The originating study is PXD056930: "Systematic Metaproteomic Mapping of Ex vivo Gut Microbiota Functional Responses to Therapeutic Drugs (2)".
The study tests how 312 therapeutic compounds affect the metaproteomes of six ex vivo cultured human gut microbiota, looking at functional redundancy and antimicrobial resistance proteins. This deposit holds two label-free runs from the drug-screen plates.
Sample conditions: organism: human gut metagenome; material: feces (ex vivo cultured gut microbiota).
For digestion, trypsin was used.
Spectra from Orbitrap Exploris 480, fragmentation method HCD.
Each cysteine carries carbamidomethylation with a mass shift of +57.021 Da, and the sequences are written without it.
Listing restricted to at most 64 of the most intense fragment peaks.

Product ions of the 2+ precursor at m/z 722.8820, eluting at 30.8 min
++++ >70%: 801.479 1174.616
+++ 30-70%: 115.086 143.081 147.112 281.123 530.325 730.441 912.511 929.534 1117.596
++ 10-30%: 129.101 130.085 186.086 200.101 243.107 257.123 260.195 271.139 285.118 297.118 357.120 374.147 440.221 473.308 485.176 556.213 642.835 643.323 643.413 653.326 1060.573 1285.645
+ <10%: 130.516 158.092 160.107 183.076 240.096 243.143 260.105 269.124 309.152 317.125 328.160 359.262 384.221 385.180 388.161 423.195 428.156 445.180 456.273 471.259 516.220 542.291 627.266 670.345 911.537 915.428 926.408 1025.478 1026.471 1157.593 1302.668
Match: AAQGGMQASLGNVIK
Conf.: firm, 99%
Mods: none | Chemical formula: C60H105N19O20S | Mass error: -0.7 ppm | Share of listed intensity explained: 78% | Measured neutral mass: 1443.749 Da | Order taken from the database: none
Identified fragments: {"y12": 1174.616, "y8": 801.479, "y7": 730.441, "b2": 143.081, "y9": 929.534, "y5": 530.325, "a2": 115.086, "y11": 1117.596, "y9-NH3": 912.511, "y1": 147.112, "y2": 260.195, "b3": 271.139, "internal AQ": 200.101, "y13-H2O²⁺": 642.835, "y10": 1060.573, "internal QG": 186.086, "y13-NH3": 1285.645, "y6": 643.413, "y1-H2O": 129.101, "internal AQG": 257.123, "internal QGG": 243.107, "y1-NH3": 130.085, "internal QGGM": 374.147, "y4": 473.308, "y13-NH3²⁺": 643.323, "b4": 328.160, "y12-NH3": 1157.593, "y3": 359.262, "b10": 915.428, "b6": 516.220, "internal GMQ": 317.125, "b5": 385.180, "internal GMQA": 388.161, "internal LGNV": 384.221, "a3": 243.143, "internal MQ": 260.105, "internal QG-CO": 158.092, "y13": 1302.668}